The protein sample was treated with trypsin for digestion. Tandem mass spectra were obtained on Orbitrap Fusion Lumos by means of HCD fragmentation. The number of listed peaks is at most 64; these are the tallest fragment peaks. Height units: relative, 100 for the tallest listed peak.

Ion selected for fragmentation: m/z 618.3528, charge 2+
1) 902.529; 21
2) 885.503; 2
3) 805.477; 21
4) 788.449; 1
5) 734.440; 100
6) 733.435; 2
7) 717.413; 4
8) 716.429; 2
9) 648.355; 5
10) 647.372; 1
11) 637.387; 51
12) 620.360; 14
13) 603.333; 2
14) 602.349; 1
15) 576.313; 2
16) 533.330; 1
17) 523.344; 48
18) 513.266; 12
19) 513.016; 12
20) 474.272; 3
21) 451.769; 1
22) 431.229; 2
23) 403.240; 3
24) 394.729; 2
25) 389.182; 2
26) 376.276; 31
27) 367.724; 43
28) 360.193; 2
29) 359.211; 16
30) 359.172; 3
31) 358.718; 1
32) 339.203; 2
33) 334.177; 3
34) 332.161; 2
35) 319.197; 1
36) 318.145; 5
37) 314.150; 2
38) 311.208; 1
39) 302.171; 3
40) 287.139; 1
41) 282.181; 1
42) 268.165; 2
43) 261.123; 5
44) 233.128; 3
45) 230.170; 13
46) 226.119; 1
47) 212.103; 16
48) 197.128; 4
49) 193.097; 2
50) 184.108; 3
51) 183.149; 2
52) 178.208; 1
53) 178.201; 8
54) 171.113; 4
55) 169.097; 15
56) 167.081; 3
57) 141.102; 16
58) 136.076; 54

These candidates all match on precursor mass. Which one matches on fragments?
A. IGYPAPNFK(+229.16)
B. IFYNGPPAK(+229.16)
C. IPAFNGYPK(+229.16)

A fits best. b and y ions with a match: 12 for A, 1 for B and 2 for C.

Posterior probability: 99%
Ions assigned:
376.276  y1
523.344  y2
637.387  y3
734.440  y4
367.724  y4²⁺
805.477  y5
403.240  y5²⁺
902.529  y6
451.769  y6²⁺
171.113  b2
334.177  b3
431.229  b4
620.360  y3-NH3
716.429  y4-H2O
717.413  y4-NH3
359.211  y4-NH3²⁺
788.449  y5-NH3
394.729  y5-NH3²⁺
885.503  y6-NH3
141.102  internal PA-CO
169.097  internal PA
184.108  internal PN-CO
212.103  internal PN
233.128  internal YP-CO
261.123  internal YP
318.145  internal GYP
332.161  internal YPA
359.172  internal PNF
389.182  internal GYPA
136.076  imm. Y
230.170  cleaved tag